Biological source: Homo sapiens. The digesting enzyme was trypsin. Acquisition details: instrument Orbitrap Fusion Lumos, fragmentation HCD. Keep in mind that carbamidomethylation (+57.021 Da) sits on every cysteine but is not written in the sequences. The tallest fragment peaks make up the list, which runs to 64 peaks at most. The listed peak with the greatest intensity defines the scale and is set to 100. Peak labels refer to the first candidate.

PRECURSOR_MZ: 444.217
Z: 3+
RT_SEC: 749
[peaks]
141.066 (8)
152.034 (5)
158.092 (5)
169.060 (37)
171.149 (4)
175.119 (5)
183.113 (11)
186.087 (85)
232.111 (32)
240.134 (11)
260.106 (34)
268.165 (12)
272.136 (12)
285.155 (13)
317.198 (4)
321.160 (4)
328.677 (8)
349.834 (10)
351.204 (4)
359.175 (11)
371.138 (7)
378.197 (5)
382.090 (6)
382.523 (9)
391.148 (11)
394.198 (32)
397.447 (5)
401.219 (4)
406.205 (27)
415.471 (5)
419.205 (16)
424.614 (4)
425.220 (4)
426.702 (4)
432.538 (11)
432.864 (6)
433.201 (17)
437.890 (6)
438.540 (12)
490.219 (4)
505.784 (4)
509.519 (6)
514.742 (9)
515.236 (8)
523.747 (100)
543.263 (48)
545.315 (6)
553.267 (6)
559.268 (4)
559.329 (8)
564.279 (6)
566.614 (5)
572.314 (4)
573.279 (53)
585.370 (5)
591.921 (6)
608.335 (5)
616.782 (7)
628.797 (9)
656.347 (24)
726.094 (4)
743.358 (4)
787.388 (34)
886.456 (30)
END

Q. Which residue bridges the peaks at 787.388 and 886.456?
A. A gap of 99.068 fits valine (V), residue mass 99.068.

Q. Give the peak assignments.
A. 175.119 (y1); 406.205 (y4); 543.263 (y5); 272.136 (y5++); 656.347 (y6); 328.677 (y6++); 787.388 (y7); 394.198 (y7++); 886.456 (y8); 523.747 (y9++); 573.279 (y10++); 382.523 (y10+++); 186.087 (b2); 285.155 (b3); 514.742 (y9-H2O++); 515.236 (y9-NH3++); 564.279 (y10-H2O++); 628.797 (y11-NH3++); 169.060 (b2-NH3); 158.092 (a2); 438.540 (parent-NH3+++); 232.111 (int VC-CO); 260.106 (int VC); 359.175 (int VCV); 391.148 (int CVM); 490.219 (int VCVM)

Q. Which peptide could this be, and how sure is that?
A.
- GQVCVMIHSGSR (prob. 99%)